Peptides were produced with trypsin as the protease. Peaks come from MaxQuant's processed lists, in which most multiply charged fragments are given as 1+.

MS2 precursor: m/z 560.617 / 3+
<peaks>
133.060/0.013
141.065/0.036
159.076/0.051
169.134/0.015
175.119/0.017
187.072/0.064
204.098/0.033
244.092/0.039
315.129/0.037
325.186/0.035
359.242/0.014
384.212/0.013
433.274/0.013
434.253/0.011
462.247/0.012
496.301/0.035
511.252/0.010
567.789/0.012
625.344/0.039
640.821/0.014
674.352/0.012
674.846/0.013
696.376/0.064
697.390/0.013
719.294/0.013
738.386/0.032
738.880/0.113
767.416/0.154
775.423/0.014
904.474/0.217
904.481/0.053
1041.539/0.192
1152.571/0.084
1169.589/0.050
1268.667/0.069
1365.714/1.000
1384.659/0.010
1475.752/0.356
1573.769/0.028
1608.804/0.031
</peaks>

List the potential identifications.
1. ADQPVQHHAAEHALR 0.99

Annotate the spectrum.
* 159.076 = a2
* 175.119 = y1
* 187.072 = b2
* 244.092 = int. DQ
* 315.129 = b3
* 325.186 = int. QPV
* 359.242 = y3
* 384.212 = y7^2
* 462.247 = int. PVQH
* 496.301 = y4
* 511.252 = b5
* 625.344 = y5
* 674.352 = y12-H2O^2
* 674.846 = y12-NH3^2
* 696.376 = y6
* 738.386 = y13-H2O^2
* 738.880 = y13-NH3^2
* 767.416 = y7
* 904.474 = y8
* 1041.539 = y9
* 1152.571 = y10-NH3
* 1169.589 = y10
* 1268.667 = y11
* 1365.714 = y12
* 1475.752 = y13-H2O
* 1608.804 = y14

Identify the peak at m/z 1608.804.
The identity of the m/z 1608.804 peak is y14: the last 14 residues (DQPVQHHAAEHALR), charge 1+.

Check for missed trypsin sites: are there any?
No missed sites.

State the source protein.
Telomerase-binding protein EST1A isoform X1 (LOC113506987, A0A7E5WZL5, Trichoplusia ni), residues 1339 to 1353.

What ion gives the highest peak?
The m/z 1365.714 peak is y12, meaning the last 12 residues (PVQHHAAEHALR), charge 1+.